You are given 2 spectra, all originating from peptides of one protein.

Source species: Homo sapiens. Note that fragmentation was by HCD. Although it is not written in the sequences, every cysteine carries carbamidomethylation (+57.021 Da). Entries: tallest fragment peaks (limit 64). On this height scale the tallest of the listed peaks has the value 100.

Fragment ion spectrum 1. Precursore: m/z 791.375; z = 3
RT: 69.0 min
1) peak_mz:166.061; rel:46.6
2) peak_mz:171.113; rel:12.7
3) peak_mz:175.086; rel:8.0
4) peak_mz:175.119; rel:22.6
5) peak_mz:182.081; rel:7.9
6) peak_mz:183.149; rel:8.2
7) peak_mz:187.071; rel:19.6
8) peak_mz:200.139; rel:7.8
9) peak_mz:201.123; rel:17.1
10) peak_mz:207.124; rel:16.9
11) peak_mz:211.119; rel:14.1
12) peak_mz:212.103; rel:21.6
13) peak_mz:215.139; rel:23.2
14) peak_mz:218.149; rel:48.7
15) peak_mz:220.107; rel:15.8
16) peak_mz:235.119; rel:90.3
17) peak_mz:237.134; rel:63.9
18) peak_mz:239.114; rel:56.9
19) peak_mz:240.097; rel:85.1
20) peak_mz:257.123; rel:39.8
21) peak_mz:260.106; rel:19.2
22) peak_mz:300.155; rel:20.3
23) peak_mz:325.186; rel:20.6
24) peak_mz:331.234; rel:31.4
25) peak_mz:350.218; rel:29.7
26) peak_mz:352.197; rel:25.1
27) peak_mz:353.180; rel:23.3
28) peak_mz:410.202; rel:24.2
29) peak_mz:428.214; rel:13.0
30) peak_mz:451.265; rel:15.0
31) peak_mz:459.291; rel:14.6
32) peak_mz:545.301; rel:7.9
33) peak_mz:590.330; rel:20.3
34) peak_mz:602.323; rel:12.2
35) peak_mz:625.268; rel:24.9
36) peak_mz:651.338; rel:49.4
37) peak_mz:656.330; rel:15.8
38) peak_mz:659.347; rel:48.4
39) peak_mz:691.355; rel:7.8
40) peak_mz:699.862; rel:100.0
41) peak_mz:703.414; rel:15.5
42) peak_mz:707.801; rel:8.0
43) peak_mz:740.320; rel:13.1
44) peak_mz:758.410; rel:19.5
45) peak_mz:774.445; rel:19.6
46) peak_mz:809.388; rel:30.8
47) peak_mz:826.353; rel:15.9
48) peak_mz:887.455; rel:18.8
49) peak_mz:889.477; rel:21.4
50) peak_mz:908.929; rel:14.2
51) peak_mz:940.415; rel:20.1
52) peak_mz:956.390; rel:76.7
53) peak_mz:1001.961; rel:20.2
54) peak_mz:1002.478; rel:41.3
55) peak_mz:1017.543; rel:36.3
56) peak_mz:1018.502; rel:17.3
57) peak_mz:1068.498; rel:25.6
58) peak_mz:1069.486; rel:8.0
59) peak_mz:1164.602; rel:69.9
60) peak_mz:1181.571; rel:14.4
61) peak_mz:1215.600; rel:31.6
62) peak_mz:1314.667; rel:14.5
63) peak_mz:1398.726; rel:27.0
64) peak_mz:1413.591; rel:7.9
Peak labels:
  171.11 IG internal
  187.07 GE internal
  200.14 y2-H2O
  201.12 y2-NH3
  207.12 PH-CO internal
  218.15 y2
  235.12 PH internal
  239.11 b2-H2O
  240.10 b2-NH3
  257.12 b2
  260.11 MQ internal
  300.16 IGE internal
  331.23 y3
  352.20 b3-H2O
  353.18 b3-NH3
  410.20 b4-NH3
  428.21 QIGE internal
  459.29 y4
  590.33 y5
  625.27 PHFQD internal
  651.34 y11++
  691.36 y12-NH3++
  699.86 y12++
  703.41 y6
  740.32 b7-H2O
  774.45 y7
  826.35 b15-H2O++
  889.48 y8
  908.93 y16++
  956.39 b9-H2O
  1001.96 y18++
  1017.54 y9
  1069.49 b19-NH3++
  1164.60 y10
  1398.73 y12
Suggested sequence: QQIGESDTDPHFQDALMQLAK
ID confidence: 99%
Close rivals: n/a

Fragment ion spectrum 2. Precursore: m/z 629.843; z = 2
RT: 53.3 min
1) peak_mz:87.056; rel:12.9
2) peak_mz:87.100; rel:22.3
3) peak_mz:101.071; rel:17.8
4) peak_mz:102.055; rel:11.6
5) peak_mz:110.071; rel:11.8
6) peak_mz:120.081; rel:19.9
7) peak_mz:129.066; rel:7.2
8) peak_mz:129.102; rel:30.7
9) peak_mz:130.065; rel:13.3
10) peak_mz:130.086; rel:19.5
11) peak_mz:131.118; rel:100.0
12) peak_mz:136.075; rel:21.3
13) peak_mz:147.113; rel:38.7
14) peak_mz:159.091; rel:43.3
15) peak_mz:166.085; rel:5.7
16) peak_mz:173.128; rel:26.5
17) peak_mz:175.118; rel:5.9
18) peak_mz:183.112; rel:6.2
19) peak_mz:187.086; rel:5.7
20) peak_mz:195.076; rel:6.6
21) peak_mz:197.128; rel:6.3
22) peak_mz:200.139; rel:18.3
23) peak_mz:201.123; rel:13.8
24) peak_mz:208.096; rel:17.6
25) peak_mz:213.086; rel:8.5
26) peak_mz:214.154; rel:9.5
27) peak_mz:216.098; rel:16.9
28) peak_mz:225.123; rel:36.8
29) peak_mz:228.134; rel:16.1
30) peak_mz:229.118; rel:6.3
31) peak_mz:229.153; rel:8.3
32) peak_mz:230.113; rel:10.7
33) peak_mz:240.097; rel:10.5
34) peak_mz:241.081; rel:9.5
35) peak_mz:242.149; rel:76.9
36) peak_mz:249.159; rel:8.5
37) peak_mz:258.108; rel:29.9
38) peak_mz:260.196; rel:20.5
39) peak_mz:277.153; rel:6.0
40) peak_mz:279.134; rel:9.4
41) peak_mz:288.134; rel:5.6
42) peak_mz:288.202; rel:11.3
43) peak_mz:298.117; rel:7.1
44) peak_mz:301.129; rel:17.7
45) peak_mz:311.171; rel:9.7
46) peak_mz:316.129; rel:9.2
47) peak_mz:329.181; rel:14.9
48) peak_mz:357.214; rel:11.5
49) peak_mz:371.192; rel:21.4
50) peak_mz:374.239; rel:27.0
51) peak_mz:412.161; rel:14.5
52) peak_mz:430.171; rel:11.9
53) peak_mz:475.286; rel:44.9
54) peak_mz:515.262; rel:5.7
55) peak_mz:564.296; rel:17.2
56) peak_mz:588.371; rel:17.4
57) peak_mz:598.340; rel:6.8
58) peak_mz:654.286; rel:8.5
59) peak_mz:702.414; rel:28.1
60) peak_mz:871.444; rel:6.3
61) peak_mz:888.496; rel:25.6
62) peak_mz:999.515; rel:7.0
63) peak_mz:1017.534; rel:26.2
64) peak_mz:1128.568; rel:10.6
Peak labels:
  87.06 immonium N
  101.07 immonium Q
  102.06 immonium E
  129.10 y1-H2O
  130.09 y1-NH3
  147.11 y1
  159.09 immonium W
  200.14 NL-CO internal
  214.15 a2
  216.10 TN internal
  225.12 b2-NH3
  228.13 NL internal
  230.11 QE-CO internal
  240.10 QE-H2O internal
  242.15 b2
  258.11 QE internal
  260.20 y2
  288.13 EW-CO internal
  298.12 EW-H2O internal
  301.13 WN internal
  311.17 NLT-H2O internal
  316.13 EW internal
  329.18 NLT internal
  357.21 y3-NH3
  371.19 b3
  374.24 y3
  412.16 EWN-H2O internal
  430.17 EWN internal
  475.29 y4
  515.26 WNLT internal
  564.30 y9-H2O++
  588.37 y5
  654.29 b5-NH3
  702.41 y6
  888.50 y7
  999.52 y8-H2O
  1017.53 y8
  1128.57 y9-NH3
Suggested sequence: IQEWNLTNIK
ID confidence: 99%
Close rivals: n/a

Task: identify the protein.
Talin-1 (TLN1, Q9Y490).